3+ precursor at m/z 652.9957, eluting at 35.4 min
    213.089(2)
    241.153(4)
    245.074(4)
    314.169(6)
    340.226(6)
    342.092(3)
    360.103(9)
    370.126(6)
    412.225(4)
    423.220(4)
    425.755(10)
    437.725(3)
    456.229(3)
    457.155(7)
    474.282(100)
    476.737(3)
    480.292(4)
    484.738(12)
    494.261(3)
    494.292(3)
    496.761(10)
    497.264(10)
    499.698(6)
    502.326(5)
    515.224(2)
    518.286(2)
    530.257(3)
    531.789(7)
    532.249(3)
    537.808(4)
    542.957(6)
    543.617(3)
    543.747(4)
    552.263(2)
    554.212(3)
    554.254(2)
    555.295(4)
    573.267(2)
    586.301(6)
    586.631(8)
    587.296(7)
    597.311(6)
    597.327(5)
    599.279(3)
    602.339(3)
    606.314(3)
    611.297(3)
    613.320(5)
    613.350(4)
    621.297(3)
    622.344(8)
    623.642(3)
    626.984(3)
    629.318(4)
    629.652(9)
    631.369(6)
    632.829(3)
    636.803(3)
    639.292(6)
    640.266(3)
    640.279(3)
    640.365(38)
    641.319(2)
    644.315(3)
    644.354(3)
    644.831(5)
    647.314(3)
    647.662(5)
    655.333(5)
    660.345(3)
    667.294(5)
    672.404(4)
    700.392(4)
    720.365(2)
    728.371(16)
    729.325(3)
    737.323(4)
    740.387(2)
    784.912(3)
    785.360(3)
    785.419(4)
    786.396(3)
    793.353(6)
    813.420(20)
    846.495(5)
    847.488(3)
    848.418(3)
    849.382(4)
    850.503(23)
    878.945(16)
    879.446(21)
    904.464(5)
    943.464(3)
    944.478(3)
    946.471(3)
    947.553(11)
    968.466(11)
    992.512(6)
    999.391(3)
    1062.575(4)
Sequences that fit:
1) AEMGLHDEDISKEEILK (confidence 99%)
Modified residues: none
Backbone bonds with an ion: 12 of 16
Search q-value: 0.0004
Organism: Phocaeicola dorei
Neutral mass: 1955.965 Da
Matched peaks: y8^2 480.292 | b9^2 499.698 | y4 502.326 | y9^2 537.808 | y15^3 586.301 | y15^3 iso1 586.631 | a6 611.297 | y5-H2O 613.350 | y5 631.369 | b6 639.292 | p-NH3^3 647.314 | y12^2 728.371 | y13^2 784.912 | y13^2 iso1 785.419 | y14^2 813.420 | y7 846.495 | b15^2 849.382 | y15^2 878.945 | y15^2 iso1 879.446 | y16^2 943.464

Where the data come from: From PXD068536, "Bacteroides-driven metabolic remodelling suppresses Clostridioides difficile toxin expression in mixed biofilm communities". This sample is of Phocaeicola dorei CL02T00C15 origin. The proteins underwent trypsin digestion. Instrument used: timsTOF Pro.